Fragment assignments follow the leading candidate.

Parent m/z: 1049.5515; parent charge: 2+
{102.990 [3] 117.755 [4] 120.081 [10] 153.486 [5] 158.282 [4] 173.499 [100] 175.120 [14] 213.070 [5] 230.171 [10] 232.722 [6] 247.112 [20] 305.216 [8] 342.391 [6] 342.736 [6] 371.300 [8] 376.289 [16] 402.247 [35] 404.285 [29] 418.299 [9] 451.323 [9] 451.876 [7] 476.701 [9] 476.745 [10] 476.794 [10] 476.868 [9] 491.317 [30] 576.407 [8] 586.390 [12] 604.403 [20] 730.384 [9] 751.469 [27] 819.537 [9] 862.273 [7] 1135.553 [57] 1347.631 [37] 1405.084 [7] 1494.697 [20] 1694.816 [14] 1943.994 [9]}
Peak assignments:
| m/z | ion |
|---|---|
| 175.120 | y1 |
| 402.247 | y3 |
| 730.384 | y6 |
| 1135.553 | y10 |
| 1347.631 | y12 |
| 1494.697 | y13 |
| 1694.816 | y15 |
| 404.285 | b1 |
| 491.317 | b2 |
| 604.403 | b3 |
| 751.469 | b4 |
| 586.390 | b3-H2O |
| 376.289 | a1 |
| 576.407 | a3 |
| 120.081 | immonium F |
| 305.216 | intact tag |
Best candidate: (tmtpro)-VSIFPDSGNFNVDNIR
Match probability: 99%
Precursor error: +3.3 ppm; Intensity explained: 56%; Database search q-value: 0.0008; Source protein: T-complex protein 1 subunit theta (Cct8, P42932); Species: Mus musculus; Cleavage: one end was not made by the enzyme; Order not fixed by the main ion series: P5-D6, S7-F10, N11-D13, N14-I15

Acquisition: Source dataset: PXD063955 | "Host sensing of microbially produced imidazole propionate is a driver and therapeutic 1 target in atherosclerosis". organism=Mus musculus. The digestion used trypsin. The fragmentation method was HCD, and the measurements were made on Orbitrap Fusion.